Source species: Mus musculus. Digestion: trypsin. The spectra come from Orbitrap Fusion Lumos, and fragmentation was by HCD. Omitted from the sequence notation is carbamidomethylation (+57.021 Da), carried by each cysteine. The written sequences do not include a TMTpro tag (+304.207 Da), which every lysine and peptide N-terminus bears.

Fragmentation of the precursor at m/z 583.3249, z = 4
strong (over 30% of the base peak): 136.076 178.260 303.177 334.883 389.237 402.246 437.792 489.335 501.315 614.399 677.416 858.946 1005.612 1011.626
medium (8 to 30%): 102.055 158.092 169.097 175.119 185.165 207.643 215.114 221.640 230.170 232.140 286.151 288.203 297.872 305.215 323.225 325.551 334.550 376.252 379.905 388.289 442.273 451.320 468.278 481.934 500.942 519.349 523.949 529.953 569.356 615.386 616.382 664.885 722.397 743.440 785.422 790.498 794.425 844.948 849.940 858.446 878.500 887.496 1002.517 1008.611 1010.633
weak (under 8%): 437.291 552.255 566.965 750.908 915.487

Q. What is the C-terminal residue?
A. R (arginine).

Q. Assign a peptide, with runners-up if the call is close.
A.
  HKQYYDGSEIVVAGR, 99%

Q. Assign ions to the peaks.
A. 175.119 -> y1; 232.140 -> y2; 303.177 -> y3; 402.246 -> y4; 501.315 -> y5; 614.399 -> y6; 743.440 -> y7; 887.496 -> y9; 1002.517 -> y10; 442.273 -> b1; 221.640 -> b1^2; 437.792 -> b2^2; 334.883 -> b3^3; 389.237 -> b4^3; 664.885 -> b5^2; 722.397 -> b6^2; 481.934 -> b6^3; 750.908 -> b7^2; 500.942 -> b7^3; 794.425 -> b8^2; 529.953 -> b8^3; 858.946 -> b9^2; 915.487 -> b10^2; 158.092 -> y1-17; 215.114 -> y2-17; 286.151 -> y3-17; 785.422 -> b8-18^2; 849.940 -> b9-18^2; 102.055 -> immonium E; 136.076 -> immonium Y; 305.215 -> cleaved tag